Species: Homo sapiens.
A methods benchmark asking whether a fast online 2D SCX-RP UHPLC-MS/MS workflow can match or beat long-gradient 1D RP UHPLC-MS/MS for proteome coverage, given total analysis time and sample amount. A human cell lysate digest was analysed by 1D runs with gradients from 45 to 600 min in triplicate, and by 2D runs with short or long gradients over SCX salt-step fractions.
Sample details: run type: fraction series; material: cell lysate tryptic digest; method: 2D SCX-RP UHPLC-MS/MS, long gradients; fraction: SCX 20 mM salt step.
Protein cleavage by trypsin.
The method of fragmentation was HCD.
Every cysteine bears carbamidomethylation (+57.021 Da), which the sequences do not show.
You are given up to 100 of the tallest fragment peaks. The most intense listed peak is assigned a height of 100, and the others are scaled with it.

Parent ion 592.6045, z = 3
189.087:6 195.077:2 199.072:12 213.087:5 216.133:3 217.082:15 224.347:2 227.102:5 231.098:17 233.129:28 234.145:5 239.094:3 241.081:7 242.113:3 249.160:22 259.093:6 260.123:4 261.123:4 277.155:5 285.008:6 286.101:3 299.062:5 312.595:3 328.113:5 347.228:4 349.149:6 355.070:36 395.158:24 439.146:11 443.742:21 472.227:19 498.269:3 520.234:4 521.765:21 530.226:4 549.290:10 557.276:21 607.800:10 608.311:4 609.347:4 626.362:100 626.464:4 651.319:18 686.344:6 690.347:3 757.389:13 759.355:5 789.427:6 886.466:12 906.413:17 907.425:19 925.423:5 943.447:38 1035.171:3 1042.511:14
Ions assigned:
234.145 → y2 +SK
347.228 → y3 +I
549.290 → y5 +SD
686.344 → y6 +H
757.389 → y7 +A
943.447 → y9 +GQ[Deamidated]
472.227 → y9++
1042.511 → y10 +V
521.765 → y10++
557.276 → y11++ +A
607.800 → y12++ +T
651.319 → y13++ +S
759.355 → y15++ +SE
259.093 → b2 +EE
216.133 → y2-H2O
925.423 → y9-H2O
241.081 → b2-H2O
328.113 → b3-H2O
231.098 → a2
242.113 → internal STA-H2O
260.123 → internal STA
Candidate: EESESTAVGQ[Deamidated]AHSDISK (confidence 0.99)
Modifications: deamidation on Q10
Formula: C71H114N20O33
Mass error: +3.3 ppm
Share of listed intensity explained: 37%
Protein: A-kinase anchor protein 12 (AKAP12, Q02952)
Residues: 1616-1632
Precursor neutral mass: 1774.792 Da
Residues whose order the peaks leave open: S3-E4, G9-Q10, S13-D14, S16-K17